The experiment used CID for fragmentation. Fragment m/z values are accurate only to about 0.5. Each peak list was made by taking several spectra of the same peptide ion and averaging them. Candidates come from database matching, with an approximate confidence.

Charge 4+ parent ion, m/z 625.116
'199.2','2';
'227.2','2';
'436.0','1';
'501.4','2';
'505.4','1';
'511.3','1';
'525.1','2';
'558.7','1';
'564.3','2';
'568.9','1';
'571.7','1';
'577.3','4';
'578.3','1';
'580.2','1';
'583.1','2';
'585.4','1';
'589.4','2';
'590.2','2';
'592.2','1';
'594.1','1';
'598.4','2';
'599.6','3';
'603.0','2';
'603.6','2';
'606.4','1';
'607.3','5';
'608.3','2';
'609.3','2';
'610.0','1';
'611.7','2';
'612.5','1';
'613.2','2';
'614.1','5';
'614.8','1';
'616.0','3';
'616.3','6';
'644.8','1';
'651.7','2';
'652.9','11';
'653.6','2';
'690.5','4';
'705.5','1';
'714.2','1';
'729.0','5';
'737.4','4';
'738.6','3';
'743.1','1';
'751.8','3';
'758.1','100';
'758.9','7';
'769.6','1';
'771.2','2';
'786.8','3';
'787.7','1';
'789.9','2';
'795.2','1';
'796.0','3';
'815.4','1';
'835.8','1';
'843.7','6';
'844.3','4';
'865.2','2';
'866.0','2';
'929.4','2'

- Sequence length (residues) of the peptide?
  Residue count: 22.

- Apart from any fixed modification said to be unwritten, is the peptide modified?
  Nope.

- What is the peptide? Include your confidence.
  IISDIVQGVASLHYLRPPLIHR
Confidence: 99%

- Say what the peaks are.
  583.1 → y9++
652.9 → y17+++
758.1 → y20+++
865.2 → y15++

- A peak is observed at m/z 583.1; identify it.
  At m/z 583.1 the ion is y9++, which denotes the last 9 residues (YLRPPLIHR), charge 2+.